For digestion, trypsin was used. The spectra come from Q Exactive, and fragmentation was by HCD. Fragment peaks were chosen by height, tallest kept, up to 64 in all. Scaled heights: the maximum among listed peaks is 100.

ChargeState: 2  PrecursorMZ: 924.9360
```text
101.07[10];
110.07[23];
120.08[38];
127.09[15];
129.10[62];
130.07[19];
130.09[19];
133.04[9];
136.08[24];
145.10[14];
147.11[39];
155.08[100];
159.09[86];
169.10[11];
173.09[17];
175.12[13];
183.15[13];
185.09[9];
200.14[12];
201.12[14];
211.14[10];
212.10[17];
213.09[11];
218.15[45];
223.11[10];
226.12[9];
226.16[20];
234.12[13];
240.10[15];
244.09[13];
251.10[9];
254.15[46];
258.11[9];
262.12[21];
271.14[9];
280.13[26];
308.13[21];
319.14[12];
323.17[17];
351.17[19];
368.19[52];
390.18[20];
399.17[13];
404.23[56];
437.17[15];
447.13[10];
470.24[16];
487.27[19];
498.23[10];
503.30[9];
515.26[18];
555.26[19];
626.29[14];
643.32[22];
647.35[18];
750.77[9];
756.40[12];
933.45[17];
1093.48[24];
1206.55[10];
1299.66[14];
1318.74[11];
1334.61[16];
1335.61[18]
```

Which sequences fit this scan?
PGVNFGAIC(cam)GNDGSVWAK (0.99)

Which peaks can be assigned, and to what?
155.08: b2, 159.09: imm. W, 129.10: y1-H2O, 404.23: y3, 368.19: b4, 254.15: b3, 218.15: y2, 147.11: y1, 120.08: imm. F, 1093.48: y10, 643.32: b7, 262.12: int(NF), 390.18: int(NFGA), 226.16: a3, 351.17: b4-NH3, 487.27: a5, 130.09: y1-NH3, 555.26: b6-NH3, 647.35: y6, 1335.61: y13 isotope, 515.26: b5, 933.45: y9, 1334.61: y13, 127.09: a2, 626.29: b7-NH3, 201.12: y2-NH3, 234.12: int(NF-CO), 319.14: int(NFG), 756.40: b8, 200.14: y2-H2O, 1206.55: y11, 447.13: int(C(cam)GND), 498.23: b5-NH3, 503.30: y4, 271.14: int(GVN), 133.04: imm. C(cam)

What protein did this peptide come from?
Profilin (BOX15_Mlig021957g1, A0A267E4Y7), residues 17 to 34.

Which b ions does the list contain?
b2, b3, b4, b5, b7 and b8.

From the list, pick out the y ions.
y1, y2, y3, y4, y6, y9, y10, y11 and y13.

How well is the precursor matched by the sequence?
Calculated m/z 924.9385 implies an error of -2.7 ppm.